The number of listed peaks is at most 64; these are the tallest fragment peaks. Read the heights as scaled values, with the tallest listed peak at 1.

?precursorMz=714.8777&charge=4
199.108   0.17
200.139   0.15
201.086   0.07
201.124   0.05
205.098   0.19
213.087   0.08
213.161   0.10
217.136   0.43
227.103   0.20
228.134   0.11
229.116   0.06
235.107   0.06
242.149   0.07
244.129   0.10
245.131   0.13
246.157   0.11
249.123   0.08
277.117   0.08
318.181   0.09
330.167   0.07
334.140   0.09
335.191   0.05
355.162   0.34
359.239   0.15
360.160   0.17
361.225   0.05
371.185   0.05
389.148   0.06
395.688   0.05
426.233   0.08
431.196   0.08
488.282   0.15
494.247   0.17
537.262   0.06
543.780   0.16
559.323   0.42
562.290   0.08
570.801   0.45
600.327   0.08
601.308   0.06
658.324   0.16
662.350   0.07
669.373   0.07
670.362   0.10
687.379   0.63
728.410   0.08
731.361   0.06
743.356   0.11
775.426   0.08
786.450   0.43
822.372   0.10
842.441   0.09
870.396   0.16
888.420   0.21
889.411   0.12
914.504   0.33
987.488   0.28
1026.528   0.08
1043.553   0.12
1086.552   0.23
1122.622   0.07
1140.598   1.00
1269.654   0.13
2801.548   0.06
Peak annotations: 246.157 -> y2 +AR; 359.239 -> y3 +L; 488.282 -> y4 +E; 559.323 -> y5 +A; 687.379 -> y6 +Q; 786.450 -> y7 +V; 914.504 -> y8 +Q; 1043.553 -> y9 +E; 1140.598 -> y10 +P; 570.801 -> y10++; 1269.654 -> y11 +E; 245.131 -> b2 +ML; 360.160 -> b3 +D; 431.196 -> b4 +A; 658.324 -> b7 +AGV; 888.420 -> b9 +TE; 987.488 -> b10 +V; 1086.552 -> b11 +V; 669.373 -> y6-H2O; 670.362 -> y6-NH3; 335.191 -> y6-H2O++; 1026.528 -> y9-NH3; 562.290 -> y10-NH3++; 870.396 -> b9-H2O; 217.136 -> a2; 199.108 -> internal EP-CO; 200.139 -> internal QV-CO; 201.086 -> internal AE; 201.124 -> internal VT; 205.098 -> internal GF; 213.161 -> internal VL; 227.103 -> internal EP; 228.134 -> internal QV; 242.149 -> internal ALG; 249.123 -> internal FE-CO; 277.117 -> internal FE; 318.181 -> internal LGF; 330.167 -> internal VTE; 334.140 -> internal GFE; 355.162 -> internal PEQ
Putative IDs:
1. MLDAAGVTEVVLALGFEPEQVQAELAR 0.99
Modifications: none
Error: +2.7 ppm
Backbone bonds with an ion: 17 of 26
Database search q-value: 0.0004
Taxon: Cupriavidus metallidurans

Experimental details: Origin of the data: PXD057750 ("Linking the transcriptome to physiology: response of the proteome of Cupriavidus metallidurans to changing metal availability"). The sample originates from Cupriavidus metallidurans CH34. The sample: medium: Tris-buffered mineral salt medium with sodium gluconate. Proteolysis: trypsin. Tandem mass spectra were obtained on Orbitrap Exploris 480 by means of HCD fragmentation.